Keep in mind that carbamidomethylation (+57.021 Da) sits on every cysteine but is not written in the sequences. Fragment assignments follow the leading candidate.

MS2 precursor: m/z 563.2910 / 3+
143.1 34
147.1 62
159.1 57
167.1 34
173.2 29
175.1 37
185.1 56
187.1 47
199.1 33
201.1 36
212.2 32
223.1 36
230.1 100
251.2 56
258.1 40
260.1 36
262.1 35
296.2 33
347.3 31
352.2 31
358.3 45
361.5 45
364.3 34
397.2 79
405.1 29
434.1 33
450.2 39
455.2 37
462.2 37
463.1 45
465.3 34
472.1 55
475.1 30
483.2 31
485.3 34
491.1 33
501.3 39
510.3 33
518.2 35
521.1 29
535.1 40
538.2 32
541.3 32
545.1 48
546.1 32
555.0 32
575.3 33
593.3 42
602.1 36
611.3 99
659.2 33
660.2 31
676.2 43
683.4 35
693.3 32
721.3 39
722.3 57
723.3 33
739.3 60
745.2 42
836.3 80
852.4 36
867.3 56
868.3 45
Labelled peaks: y1 = 147.1, y2 = 260.1, y3 = 397.2, b4 = 472.1, b8++ = 475.1, y4 = 510.3, y5 = 611.3, b6 = 676.2, y6 = 739.3, b7 = 836.3
Top candidate: KNDNFGCLQTIHLK 0.99
Modified residues: only the fixed ones
Elemental formula: C73H118N22O22S
Theoretical neutral mass: 1686.8512 Da
Error: -0.0 ppm
Share of listed intensity explained: 22%
Observed mass: 1686.851 Da

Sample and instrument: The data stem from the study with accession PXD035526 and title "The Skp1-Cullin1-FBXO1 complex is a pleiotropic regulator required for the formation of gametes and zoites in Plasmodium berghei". Biological source: Plasmodium berghei anka. Sample conditions: strain: ANKA; extract: anti-HA co-immunoprecipitation. Fragment masses are of low resolution, good to about 0.5 m/z.